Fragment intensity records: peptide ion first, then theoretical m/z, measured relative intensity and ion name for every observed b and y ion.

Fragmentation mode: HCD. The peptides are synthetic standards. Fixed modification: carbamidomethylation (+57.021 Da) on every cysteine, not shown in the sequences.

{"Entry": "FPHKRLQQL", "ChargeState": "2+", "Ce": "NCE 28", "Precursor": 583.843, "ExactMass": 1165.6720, "peaks": [[245.128, 51, "b2"], [382.187, 50, "b3"], [461.783, 999, "y7++"], [510.309, 381, "y8++"], [518.296, 112, "b8++"], [785.499, 129, "y6"], [907.526, 69, "b7"], [922.558, 191, "y7"]]}

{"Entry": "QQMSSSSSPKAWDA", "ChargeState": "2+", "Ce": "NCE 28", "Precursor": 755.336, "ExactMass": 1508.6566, "peaks": [[205.082, 301, "y2"], [257.124, 665, "b2"], [388.165, 176, "b3"], [391.161, 132, "y3"], [462.198, 42, "y4"], [475.197, 23, "b4"], [590.293, 104, "y5"], [687.346, 999, "y6"], [710.812, 108, "b13++"], [774.378, 351, "y7"], [861.410, 289, "y8"], [920.378, 50, "b9"], [948.442, 401, "y9"], [1035.474, 427, "y10"], [1119.510, 43, "b11"], [1122.506, 565, "y11"], [1253.547, 566, "y12"]]}

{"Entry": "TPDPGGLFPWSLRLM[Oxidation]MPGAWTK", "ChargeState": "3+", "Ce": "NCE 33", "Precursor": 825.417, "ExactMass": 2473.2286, "peaks": [[147.113, 254, "y1"], [199.108, 494, "b2"], [248.160, 424, "y2"], [314.135, 999, "b3"], [434.240, 270, "y3"], [468.209, 54, "b5"], [505.277, 68, "y4"], [562.298, 39, "y5"], [638.314, 83, "b7"], [659.351, 432, "y6"], [660.352, 155, "y11++"], [785.383, 115, "b8"], [796.907, 58, "y13++"], [845.434, 661, "y14++"], [918.968, 312, "y15++"], [975.510, 105, "y16++"], [1004.021, 174, "y17++"], [1021.005, 49, "b19++"], [1032.531, 392, "y18++"], [1081.058, 839, "y19++"], [1138.571, 149, "y20++"], [1689.860, 77, "y14"]]}

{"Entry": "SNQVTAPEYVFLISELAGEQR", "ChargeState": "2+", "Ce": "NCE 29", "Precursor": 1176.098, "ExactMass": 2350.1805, "peaks": [[175.119, 40, "y1"], [202.082, 97, "b2"], [303.178, 129, "y2"], [330.141, 593, "b3"], [429.209, 284, "b4"], [432.220, 22, "y3"], [489.242, 263, "y4"], [530.257, 119, "b5"], [560.279, 174, "y5"], [601.294, 284, "b6"], [673.363, 136, "y6"], [698.347, 7, "b7"], [802.405, 92, "y7"], [827.389, 14, "b8"], [875.954, 40, "y15++"], [889.437, 482, "y8"], [911.473, 18, "y16++"], [990.453, 26, "b9"], [1002.521, 242, "y9"], [1075.560, 3, "y19++"], [1089.521, 33, "b10"], [1115.605, 166, "y10"], [1236.589, 17, "b11"], [1262.674, 316, "y11"], [1349.674, 16, "b12"], [1361.742, 129, "y12"], [1462.758, 10, "b13"], [1524.806, 94, "y13"], [1653.848, 29, "y14"], [1750.901, 999, "y15"], [1821.938, 147, "y16"], [1922.986, 179, "y17"]]}

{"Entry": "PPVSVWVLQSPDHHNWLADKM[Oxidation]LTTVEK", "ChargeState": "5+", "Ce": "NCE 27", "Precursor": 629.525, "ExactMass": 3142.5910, "peaks": [[147.113, 372, "y1"], [195.113, 60, "b2"], [276.155, 107, "y2"], [294.181, 204, "b3"], [381.213, 130, "b4"], [419.223, 80, "y7++"], [476.271, 81, "y4"], [480.282, 512, "b5"], [483.270, 210, "y8++"], [484.259, 53, "y12+++"], [565.286, 98, "b15+++"], [576.302, 60, "y10++"], [577.319, 166, "y5"], [613.645, 137, "y15+++"], [632.844, 104, "y11++"], [666.361, 960, "b6"], [684.339, 420, "y17+++"], [690.403, 139, "y6"], [713.349, 870, "y18+++"], [721.875, 70, "b13++"], [725.884, 96, "y12++"], [756.036, 392, "y19+++"], [765.429, 999, "b7"], [793.730, 449, "y20+++"], [826.753, 108, "y21+++"], [837.439, 209, "y7"], [851.435, 288, "y14++"], [878.513, 148, "b8"], [1069.520, 114, "y18++"]]}

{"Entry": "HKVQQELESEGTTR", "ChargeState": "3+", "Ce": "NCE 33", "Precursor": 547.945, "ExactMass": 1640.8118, "peaks": [[175.119, 148, "y1"], [266.161, 73, "b2"], [311.177, 61, "b5++"], [365.230, 31, "b3"], [375.698, 215, "b6++"], [377.214, 32, "y3"], [432.240, 263, "b7++"], [434.236, 505, "y4"], [493.288, 112, "b4"], [496.762, 138, "b8++"], [540.278, 69, "b9++"], [563.278, 267, "y5"], [633.310, 45, "b11++"], [650.310, 999, "y6"], [688.836, 43, "y12++"], [750.389, 168, "b6"], [752.884, 46, "y13++"], [779.353, 819, "y7"], [863.473, 53, "b7"], [892.437, 259, "y8"], [1021.480, 72, "y9"]]}

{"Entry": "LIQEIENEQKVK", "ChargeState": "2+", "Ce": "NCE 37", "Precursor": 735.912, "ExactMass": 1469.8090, "peaks": [[147.113, 592, "y1"], [227.175, 828, "b2"], [246.181, 522, "y2"], [355.234, 692, "b3"], [373.214, 14, "y6++"], [374.276, 613, "y3"], [437.735, 53, "y7++"], [484.277, 410, "b4"], [494.277, 99, "y8++"], [502.335, 517, "y4"], [558.798, 30, "y9++"], [597.361, 40, "b5"], [622.828, 98, "y10++"], [631.377, 310, "y5"], [679.370, 55, "y11++"], [745.420, 722, "y6"], [874.463, 999, "y7"], [987.547, 821, "y8"], [1097.547, 13, "b9"], [1116.589, 699, "y9"], [1244.648, 361, "y10"], [1357.732, 28, "y11"]]}

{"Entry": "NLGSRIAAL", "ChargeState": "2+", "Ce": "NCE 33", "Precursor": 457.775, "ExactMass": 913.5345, "peaks": [[132.102, 121, "y1"], [203.139, 68, "y2"], [228.134, 83, "b2"], [264.648, 2, "b5++"], [274.176, 6, "y3"], [285.156, 7, "b3"], [356.709, 3, "b7++"], [387.260, 4, "y4"], [392.227, 3, "b8++"], [528.289, 25, "b5"], [543.361, 16, "y5"], [630.393, 77, "y6"], [641.373, 16, "b6"], [687.415, 999, "y7"], [712.410, 48, "b7"], [783.447, 46, "b8"], [800.499, 47, "y8"]]}

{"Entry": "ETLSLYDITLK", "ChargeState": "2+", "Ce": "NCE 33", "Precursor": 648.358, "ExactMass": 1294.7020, "peaks": [[147.113, 394, "y1"], [231.098, 233, "b2"], [260.197, 176, "y2"], [344.182, 64, "b3"], [361.245, 343, "y3"], [431.214, 71, "b4"], [474.329, 283, "y4"], [589.356, 260, "y5"], [752.419, 999, "y6"], [865.503, 347, "y7"], [952.535, 632, "y8"], [1065.619, 234, "y9"], [1166.667, 44, "y10"]]}

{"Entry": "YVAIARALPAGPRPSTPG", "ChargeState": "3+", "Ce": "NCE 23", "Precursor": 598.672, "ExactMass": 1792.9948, "peaks": [[173.092, 398, "y2"], [263.139, 172, "b2"], [274.140, 6, "y3"], [334.176, 40, "b3"], [337.703, 3, "b6++"], [356.193, 9, "y7++"], [373.221, 21, "b7++"], [384.704, 4, "y8++"], [429.763, 35, "b8++"], [447.260, 5, "b4"], [458.225, 2, "y5"], [468.749, 123, "y10++"], [478.290, 15, "b9++"], [513.808, 10, "b10++"], [525.291, 3, "y11++"], [542.319, 10, "b11++"], [638.860, 9, "y13++"], [668.896, 9, "b13++"], [674.378, 75, "y14++"], [711.378, 39, "y7"], [730.920, 93, "y15++"], [745.436, 44, "b7"], [760.938, 18, "b15++"], [766.439, 999, "y16++"], [768.400, 42, "y8"], [811.462, 786, "b16++"], [815.973, 62, "y17++"], [839.437, 28, "y9"], [858.520, 91, "b8"], [936.490, 97, "y10"], [1026.609, 6, "b10"], [1083.631, 3, "b11"]]}

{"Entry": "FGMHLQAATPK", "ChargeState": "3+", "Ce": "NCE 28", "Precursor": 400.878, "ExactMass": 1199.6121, "peaks": [[147.113, 100, "y1"], [173.110, 4, "y3++"], [205.097, 68, "b2"], [237.102, 20, "b4++"], [244.166, 698, "y2"], [308.177, 7, "y6++"], [345.213, 139, "y3"], [357.673, 24, "b6++"], [393.192, 21, "b7++"], [416.250, 51, "y4"], [428.710, 13, "b8++"], [433.248, 583, "y8++"], [473.197, 85, "b4"], [479.234, 13, "b9++"], [487.287, 227, "y5"], [498.768, 150, "y9++"], [527.279, 999, "y10++"], [586.281, 35, "b5"], [615.346, 250, "y6"], [714.339, 29, "b6"], [728.430, 292, "y7"], [785.376, 49, "b7"], [856.413, 32, "b8"], [865.489, 82, "y8"], [957.461, 9, "b9"]]}